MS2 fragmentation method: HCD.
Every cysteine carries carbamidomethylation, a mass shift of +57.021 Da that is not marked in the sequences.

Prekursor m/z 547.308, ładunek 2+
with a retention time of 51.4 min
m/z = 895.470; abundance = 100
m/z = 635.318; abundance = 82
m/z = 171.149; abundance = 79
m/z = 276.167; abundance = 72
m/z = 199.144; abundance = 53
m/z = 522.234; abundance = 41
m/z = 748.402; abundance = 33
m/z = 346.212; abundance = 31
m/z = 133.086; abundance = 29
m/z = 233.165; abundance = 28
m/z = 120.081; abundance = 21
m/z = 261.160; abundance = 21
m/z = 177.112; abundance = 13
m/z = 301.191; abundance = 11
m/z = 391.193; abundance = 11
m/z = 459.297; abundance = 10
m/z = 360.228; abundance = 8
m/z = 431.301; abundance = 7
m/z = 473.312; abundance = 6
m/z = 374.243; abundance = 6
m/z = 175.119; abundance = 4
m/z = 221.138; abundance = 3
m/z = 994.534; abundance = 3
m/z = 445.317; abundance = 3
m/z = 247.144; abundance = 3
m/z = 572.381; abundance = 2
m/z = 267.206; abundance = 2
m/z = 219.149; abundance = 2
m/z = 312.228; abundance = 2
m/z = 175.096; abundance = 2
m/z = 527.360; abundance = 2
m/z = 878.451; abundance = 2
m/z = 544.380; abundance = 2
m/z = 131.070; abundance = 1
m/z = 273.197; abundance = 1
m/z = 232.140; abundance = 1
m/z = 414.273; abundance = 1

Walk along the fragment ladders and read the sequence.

Precursor record: m/z 547.308 | charge 2+ | neutral mass 1092.601 Da.

From a start of water plus a proton (19.018), the y ions read from the C-terminal end:
y1 175.119: +156.101 = R
y2 276.167: +101.048 = T
y3 391.193: +115.026 = D
y4 522.234: +131.041 = M
y5 635.318: +113.084 = L/I
y6 748.402: +113.084 = L/I
y7 895.470: +147.068 = F
y8 994.534: +99.064 = V
Remainder from the last y ion to MH+: 99.07 = V

With a proton (1.007) as the starting point, the b ladder from the N-terminus reads:
b2 199.144: +198.137 = maybe V + V
b3 346.212: +147.068 = F
b4 459.297: +113.085 = L/I
b5 572.381: +113.084 = L/I

VVFLLMDTR matches; calculated mass 1092.600 Da. The mass differences alone cannot distinguish L from I.

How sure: 99%
Annotation: 120.081 is imm(F), 171.149 is a2, 175.119 is y1, 199.144 is b2, 219.149 is VF-28 internal, 233.165 is FL-28 internal, 247.144 is VF internal, 261.160 is FL internal, 276.167 is y2, 346.212 is b3, 360.228 is VFL internal, 374.243 is FLL internal, 391.193 is y3, 431.301 is a4, 459.297 is b4, 473.312 is VFLL internal, 522.234 is y4, 572.381 is b5, 635.318 is y5, 748.402 is y6, 878.451 is y7-17, 895.470 is y7, 994.534 is y8